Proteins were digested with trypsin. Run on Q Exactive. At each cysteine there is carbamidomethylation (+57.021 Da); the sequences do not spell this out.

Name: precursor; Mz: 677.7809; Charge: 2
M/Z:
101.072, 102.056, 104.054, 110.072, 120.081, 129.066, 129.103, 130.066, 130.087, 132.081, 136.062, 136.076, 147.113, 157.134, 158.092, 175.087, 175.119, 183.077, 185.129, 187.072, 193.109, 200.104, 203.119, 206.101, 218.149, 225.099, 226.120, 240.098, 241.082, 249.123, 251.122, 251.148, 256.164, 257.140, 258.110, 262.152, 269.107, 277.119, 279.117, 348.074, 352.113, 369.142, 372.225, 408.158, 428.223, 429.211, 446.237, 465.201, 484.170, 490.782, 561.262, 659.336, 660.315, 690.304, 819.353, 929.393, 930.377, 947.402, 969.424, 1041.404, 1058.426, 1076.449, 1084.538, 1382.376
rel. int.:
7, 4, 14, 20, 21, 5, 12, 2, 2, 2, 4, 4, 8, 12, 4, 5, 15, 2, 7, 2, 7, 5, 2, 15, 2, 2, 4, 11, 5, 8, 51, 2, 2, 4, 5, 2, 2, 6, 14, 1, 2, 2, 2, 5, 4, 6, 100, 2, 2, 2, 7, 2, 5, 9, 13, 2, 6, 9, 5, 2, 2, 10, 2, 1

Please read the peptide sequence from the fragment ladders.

From precursor m/z 677.7809 and charge 2+, the neutral mass comes to 1353.547 Da.

Reading from the C-terminal end, the y series starts at water plus a proton (19.018):
y1 175.119: +156.101 = R
y2 262.152: +87.033 = S
y4 446.237: +184.085 = a gap (could be P + S, in either order)
y5 561.262: +115.025 = D
y6 690.304: +129.042 = E
y7 819.353: +129.049 = E
y8 947.402: +128.049 = Q
y9 1076.449: +129.047 = E
Whole peptide (MH+) minus the last y ion: 278.11 = a gap (could be D + Y, or F + M, in either order)

b ions: N-terminus first, starting mass one proton (1.007):
b2 279.117: +278.110 = a gap (could be D + Y, or F + M, in either order)
b3 408.158: +129.041 = E

So far the sequence reads {278.110}EQEED{184.085}SR, with masses in place of the unread parts.

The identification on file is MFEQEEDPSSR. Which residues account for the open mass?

- MF: calculated 278.109, observed 278.110
- PS: calculated 184.085, observed 184.085
The peptide's calculated mass is 1353.551 Da.

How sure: 99%
Assigned peaks: 101.072 [imm Q]; 102.056 [imm E]; 104.054 [imm M]; 120.081 [imm F]; 158.092 [y1-NH3]; 175.119 [y1]; 240.098 [EQ-H2O internal]; 249.123 [FE-CO internal]; 251.122 [a2]; 258.110 [EQ internal]; 262.152 [y2]; 277.119 [FE internal]; 279.117 [b2]; 408.158 [b3]; 428.223 [y4-H2O]; 429.211 [y4-NH3]; 446.237 [y4]; 465.201 [y8-H2O²⁺]; 561.262 [y5]; 690.304 [y6]; 819.353 [y7]; 929.393 [y8-H2O]; 930.377 [y8-NH3]; 947.402 [y8]; 1058.426 [y9-H2O]; 1076.449 [y9]